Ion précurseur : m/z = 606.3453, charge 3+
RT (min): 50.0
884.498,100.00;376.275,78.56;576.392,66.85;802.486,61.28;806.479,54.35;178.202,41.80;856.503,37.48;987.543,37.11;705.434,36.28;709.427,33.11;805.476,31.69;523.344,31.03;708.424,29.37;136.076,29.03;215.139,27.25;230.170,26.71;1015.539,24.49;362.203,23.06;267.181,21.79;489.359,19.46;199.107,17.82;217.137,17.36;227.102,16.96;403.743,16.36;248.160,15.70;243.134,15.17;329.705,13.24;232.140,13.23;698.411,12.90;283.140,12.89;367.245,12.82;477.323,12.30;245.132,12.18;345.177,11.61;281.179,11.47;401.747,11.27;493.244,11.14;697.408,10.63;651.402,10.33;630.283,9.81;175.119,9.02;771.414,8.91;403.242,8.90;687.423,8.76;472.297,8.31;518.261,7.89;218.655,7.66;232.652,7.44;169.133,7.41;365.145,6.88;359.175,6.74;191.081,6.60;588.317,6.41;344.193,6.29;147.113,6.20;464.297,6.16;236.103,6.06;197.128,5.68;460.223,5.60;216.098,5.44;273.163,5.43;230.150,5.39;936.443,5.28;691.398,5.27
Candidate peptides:
1. LPRPPPPEMPESLK(+229.16), probability 0.99
Mods: a TMT 6/10/11-plex tag on K14 | Source protein: Solute carrier family 25 member 3 (Slc25a3, Q8VEM8) | Location: 337-350 | Species: Mus musculus
Peak annotations: 175.119 b3-H2O++, 230.170 tag ion, 232.652 b4++, 281.179 b5++, 329.705 b6++, 367.245 b3, 376.275 y1, 401.747 y5++, 464.297 b4, 489.359 y2, 518.261 internal PPPPE, 576.392 y3, 687.423 y4-H2O, 705.434 y4, 802.486 y5, 856.503 a8, 884.498 b8, 987.543 a9, 1015.539 b9

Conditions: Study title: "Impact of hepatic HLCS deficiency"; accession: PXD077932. Sample from Mus musculus. Sample details: run type: fraction series; material: liver; genotype: Hlcs floxed; time: 24 h fasted; tmt mix: eGFP-injected control and iCre-injected Hlcs liver knockout; fraction: 16. Protein cleavage by trypsin. Instrument and fragmentation method: Orbitrap Fusion Lumos, HCD.